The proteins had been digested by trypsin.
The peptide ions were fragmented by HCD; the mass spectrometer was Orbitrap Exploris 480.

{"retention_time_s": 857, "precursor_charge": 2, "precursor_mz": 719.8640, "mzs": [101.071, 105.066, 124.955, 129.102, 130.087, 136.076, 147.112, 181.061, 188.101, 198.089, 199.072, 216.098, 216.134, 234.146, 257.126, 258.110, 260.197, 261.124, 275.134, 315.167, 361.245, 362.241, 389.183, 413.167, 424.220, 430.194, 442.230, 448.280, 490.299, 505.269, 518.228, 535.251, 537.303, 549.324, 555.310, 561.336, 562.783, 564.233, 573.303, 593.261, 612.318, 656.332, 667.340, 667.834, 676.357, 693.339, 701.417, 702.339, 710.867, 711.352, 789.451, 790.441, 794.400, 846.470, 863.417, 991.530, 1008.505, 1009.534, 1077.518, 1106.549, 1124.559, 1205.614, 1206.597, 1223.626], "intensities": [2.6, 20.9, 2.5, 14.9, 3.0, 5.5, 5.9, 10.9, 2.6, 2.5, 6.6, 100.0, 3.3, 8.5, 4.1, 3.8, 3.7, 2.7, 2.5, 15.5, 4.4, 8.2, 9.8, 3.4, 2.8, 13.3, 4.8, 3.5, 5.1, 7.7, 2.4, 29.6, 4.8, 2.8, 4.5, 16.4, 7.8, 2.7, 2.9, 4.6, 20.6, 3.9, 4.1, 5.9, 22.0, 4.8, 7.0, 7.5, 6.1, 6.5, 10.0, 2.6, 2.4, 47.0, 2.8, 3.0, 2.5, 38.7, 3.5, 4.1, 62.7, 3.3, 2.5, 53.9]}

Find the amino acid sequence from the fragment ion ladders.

In neutral form, the 2+ precursor at m/z 719.8640 has a mass of 1437.713 Da.

y series from the C-terminal end, starting value H2O + H+ (19.018):
y1 147.112: +128.094 = K
y2 234.146: +87.034 = S
y3 362.241: +128.095 = K
y4 490.299: +128.058 = Q
y5 561.336: +71.037 = A
y6 676.357: +115.021 = D
y7 789.451: +113.094 = L/I
y8 846.470: +57.019 = G
y9 1009.534: +163.064 = Y
y10 1124.559: +115.025 = D
y11 1223.626: +99.067 = V
Delta mass, final y ion to intact peptide (MH+): 215.09 = a mass that would fit N + T, or Q + S

The b series goes from the N-terminus, and its starting value is a proton (1.007):
b2 216.098: +215.091 = a mass that would fit N + T, or Q + S
b3 315.167: +99.069 = V
b4 430.194: +115.027 = D
b5 593.261: +163.067 = Y

Partial sequence: <215.091>VDYGLDAQKSK. I and L are not distinguished.

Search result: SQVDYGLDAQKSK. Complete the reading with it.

215.091: SQ, 215.091 by calculation
The peptide's calculated mass is 1437.710 Da.

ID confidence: secure
Peak assignments: 101.071: imm. Q; 129.102: y1-H2O; 130.087: y1-NH3; 136.076: imm. Y; 147.112: y1; 188.101: a2; 198.089: b2-H2O; 199.072: b2-NH3; 216.098: b2; 216.134: y2-H2O; 234.146: y2; 315.167: b3; 362.241: y3; 413.167: b4-NH3; 430.194: b4; 490.299: y4; 505.269: y9²⁺; 561.336: y5; 562.783: y10²⁺; 593.261: b5; 612.318: y11²⁺; 667.340: y12-H2O²⁺; 667.834: y12-NH3²⁺; 676.357: y6; 711.352: precursor-NH3²⁺; 789.451: y7; 846.470: y8; 991.530: y9-H2O; 1009.534: y9; 1106.549: y10-H2O; 1124.559: y10; 1205.614: y11-H2O; 1206.597: y11-NH3; 1223.626: y11